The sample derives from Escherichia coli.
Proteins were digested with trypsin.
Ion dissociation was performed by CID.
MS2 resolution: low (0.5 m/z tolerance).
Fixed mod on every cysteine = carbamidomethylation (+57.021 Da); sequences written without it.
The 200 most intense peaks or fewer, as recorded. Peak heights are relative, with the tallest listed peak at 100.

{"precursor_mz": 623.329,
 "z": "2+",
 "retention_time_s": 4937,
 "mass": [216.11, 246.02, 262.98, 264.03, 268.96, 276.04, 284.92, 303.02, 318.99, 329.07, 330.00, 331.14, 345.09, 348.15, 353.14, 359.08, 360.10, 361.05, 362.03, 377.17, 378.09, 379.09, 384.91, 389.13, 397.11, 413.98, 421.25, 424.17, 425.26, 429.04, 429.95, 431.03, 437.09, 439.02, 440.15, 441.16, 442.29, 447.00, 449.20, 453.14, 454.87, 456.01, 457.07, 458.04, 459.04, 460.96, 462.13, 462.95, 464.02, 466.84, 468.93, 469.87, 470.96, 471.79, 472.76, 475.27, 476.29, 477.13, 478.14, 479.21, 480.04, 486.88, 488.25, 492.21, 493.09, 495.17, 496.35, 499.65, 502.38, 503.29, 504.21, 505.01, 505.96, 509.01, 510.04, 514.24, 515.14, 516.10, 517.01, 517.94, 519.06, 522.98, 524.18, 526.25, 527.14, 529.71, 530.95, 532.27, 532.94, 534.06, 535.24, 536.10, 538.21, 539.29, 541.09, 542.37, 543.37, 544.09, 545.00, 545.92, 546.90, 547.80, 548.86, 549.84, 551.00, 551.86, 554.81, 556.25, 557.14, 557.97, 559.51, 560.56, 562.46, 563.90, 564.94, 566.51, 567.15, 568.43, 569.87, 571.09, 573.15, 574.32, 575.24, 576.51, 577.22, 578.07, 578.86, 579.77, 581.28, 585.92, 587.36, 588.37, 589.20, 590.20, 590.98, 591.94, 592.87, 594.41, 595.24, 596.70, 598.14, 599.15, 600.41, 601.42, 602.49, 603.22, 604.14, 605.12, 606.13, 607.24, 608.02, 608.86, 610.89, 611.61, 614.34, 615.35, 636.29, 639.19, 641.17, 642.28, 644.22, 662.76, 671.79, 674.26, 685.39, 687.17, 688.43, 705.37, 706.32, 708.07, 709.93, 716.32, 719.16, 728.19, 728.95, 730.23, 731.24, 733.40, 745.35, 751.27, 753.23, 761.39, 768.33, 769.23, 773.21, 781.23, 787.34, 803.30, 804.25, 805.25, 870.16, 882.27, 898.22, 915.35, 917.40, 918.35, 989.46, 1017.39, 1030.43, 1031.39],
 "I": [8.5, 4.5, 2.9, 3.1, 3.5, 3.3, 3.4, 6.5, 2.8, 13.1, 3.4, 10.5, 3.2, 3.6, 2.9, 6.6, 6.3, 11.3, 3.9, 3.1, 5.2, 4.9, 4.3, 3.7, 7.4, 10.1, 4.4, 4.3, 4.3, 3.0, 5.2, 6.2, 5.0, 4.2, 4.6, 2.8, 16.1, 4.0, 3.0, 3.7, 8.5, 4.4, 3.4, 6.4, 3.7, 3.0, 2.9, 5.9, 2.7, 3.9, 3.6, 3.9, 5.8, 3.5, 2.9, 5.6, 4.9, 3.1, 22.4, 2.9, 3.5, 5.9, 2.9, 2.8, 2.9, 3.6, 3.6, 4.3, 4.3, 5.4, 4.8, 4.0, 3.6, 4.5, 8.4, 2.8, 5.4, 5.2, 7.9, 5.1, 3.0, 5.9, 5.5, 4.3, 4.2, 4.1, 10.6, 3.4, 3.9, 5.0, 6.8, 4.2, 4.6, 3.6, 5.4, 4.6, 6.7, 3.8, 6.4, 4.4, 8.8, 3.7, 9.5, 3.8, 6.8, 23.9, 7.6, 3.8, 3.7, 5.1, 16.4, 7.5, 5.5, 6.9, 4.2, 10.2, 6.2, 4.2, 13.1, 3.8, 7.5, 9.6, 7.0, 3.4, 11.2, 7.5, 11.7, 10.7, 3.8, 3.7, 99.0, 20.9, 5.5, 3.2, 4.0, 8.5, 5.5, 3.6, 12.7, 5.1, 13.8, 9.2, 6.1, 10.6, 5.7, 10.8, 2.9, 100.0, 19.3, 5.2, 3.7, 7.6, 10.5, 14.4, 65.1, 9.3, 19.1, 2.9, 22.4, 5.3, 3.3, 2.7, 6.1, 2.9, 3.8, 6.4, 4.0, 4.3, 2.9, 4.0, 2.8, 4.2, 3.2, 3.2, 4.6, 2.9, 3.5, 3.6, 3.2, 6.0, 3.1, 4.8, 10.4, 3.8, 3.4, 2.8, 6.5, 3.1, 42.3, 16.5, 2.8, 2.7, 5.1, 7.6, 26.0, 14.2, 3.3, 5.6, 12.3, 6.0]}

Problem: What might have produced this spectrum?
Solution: TNLLYYFPSK
Estimated probability: 0.99
Runners-up: -

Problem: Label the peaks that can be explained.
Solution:
* 216.11 = b2 or y2-H2O
* 329.07 = b3
* 331.14 = y3
* 424.17 = b4-H2O
* 442.29 = b4
* 478.14 = y4
* 479.21 = y4 iso1
* 577.22 = a5
* 587.36 = b5-H2O
* 588.37 = b5-H2O iso1
* 605.12 = b5
* 606.13 = b5 iso1
* 614.34 = precursor-H2O^2+
* 641.17 = y5
* 642.28 = y5 iso1
* 751.27 = b6-NH3
* 768.33 = b6
* 769.23 = b6 iso1
* 804.25 = y6
* 805.25 = y6 iso1
* 915.35 = b7
* 917.40 = y7
* 918.35 = y7 iso1
* 1030.43 = y8
* 1031.39 = y8 iso1

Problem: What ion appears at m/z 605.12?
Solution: m/z 605.12 is identified as b5, representing the first 5 residues (TNLLY), charge 1+.